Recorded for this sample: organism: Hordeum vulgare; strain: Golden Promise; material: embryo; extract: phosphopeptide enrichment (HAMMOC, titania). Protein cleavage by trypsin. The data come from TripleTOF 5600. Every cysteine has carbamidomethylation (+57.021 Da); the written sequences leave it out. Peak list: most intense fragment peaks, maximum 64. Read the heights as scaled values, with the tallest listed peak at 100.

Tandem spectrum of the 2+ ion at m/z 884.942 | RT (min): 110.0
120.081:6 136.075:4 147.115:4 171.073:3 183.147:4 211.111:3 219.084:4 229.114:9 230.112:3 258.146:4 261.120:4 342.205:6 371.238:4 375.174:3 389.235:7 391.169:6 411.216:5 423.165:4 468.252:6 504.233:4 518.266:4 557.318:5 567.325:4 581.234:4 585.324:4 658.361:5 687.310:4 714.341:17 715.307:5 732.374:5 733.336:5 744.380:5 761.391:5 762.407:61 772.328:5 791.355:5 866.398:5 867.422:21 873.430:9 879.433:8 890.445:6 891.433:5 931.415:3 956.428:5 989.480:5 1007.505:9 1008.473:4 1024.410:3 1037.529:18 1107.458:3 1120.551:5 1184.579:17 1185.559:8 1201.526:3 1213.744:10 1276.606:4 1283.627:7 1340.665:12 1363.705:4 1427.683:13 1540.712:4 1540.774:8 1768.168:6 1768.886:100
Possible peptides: {"EVLSGVM(ox)FQPFEELK": "very high, 99%"}
Elemental formula: C81H125N17O25S
Backbone bonds with an ion: 10 of 14
Observed mass: 1767.869 Da
Order taken from the database: E1-V2, P10-E12, E13-L14
Explained peaks: 120.081 (immonium F); 147.115 (y1+); 211.111 (b2-H2O+); 229.114 (b2+); 258.146 (int LSG); 342.205 (b3+); 389.235 (y3+); 411.216 (b4-H2O+); 468.252 (b5-H2O+); 567.325 (b6-H2O+); 585.324 (b6+); 714.341 (y12++); 732.374 (b7+); 744.380 (y6-H2O+); 762.407 (y6+); 873.430 (y7-NH3+); 879.433 (b8+); 890.445 (y7+); 989.480 (b9-H2O+); 1007.505 (b9+); 1037.529 (y8+); 1184.579 (y9+); 1283.627 (y10+); 1340.665 (y11+); 1427.683 (y12+); 1540.774 (y13+); 1768.886 (prec+)